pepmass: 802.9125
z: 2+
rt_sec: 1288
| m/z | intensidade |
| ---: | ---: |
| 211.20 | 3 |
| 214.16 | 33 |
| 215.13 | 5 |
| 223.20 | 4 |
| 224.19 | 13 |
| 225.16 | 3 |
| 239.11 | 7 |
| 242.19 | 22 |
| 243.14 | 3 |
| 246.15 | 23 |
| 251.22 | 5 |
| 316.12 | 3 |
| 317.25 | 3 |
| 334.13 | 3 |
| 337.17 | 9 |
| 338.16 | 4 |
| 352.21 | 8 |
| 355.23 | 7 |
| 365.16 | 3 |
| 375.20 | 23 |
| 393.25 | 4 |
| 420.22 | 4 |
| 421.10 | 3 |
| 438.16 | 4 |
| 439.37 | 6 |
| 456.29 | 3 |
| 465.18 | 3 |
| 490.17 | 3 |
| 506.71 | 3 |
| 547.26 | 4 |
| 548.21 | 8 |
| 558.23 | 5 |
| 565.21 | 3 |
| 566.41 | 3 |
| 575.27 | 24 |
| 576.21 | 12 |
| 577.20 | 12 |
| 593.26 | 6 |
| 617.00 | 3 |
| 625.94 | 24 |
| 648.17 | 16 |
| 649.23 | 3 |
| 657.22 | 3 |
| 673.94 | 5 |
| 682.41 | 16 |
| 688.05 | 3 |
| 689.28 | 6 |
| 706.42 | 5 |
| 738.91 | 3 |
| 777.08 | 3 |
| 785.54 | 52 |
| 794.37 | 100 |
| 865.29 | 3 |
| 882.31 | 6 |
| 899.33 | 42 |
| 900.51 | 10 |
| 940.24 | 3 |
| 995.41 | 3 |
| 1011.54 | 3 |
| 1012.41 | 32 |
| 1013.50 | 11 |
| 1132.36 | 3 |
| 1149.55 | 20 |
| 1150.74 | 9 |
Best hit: QIITHLNHASDEAR
Confidence: 99%
Formula: C67H109N23O23
Backbone bonds with an ion: 11 of 13
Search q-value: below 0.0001
From protein: Uncharacterized methyltransferase YcgJ (ycgJ, O31474)
Location: 212-225
Precursor neutral mass: 1603.810 Da
Order not fixed by the main ion series: A9-S10, A13-R14
Fragment annotation: a2 at 214.16 | b2-H2O at 224.19 | b2 at 242.19 | y2 at 246.15 | b3-H2O at 337.17 | b3 at 355.23 | y3 at 375.20 | y7^2+ at 393.25 | b4-NH3 at 439.37 | b4 at 456.29 | y4 at 490.17 | y9^2+ at 506.71 | b5-H2O or y10^2+ at 575.27 | b5 at 593.26 | y11^2+ at 625.94 | y6 at 648.17 | y6 iso1 at 649.23 | y12^2+ at 682.41 | b6 at 706.42 | y13^2+ at 738.91 | y7 at 785.54 | prec-H2O^2+ at 794.37 | y8-NH3 at 882.31 | y8 at 899.33 | y8 iso1 at 900.51 | y9-NH3 at 995.41 | b9-NH3 at 1011.54 | y9 at 1012.41 | y9 iso1 at 1013.50 | y10 at 1149.55 | y10 iso1 at 1150.74

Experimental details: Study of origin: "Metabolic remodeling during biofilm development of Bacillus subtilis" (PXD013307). Species: Bacillus subtilis subsp. subtilis NCIB 3610 = ATCC 6051 = DSM 10. Sample details: strain: NCIB 3610; material: pellicle biofilm cells; time: 28 h. Digestion enzyme: trypsin. MS2 fragmentation method: HCD. Fragment masses are of low resolution, good to about 0.5 m/z.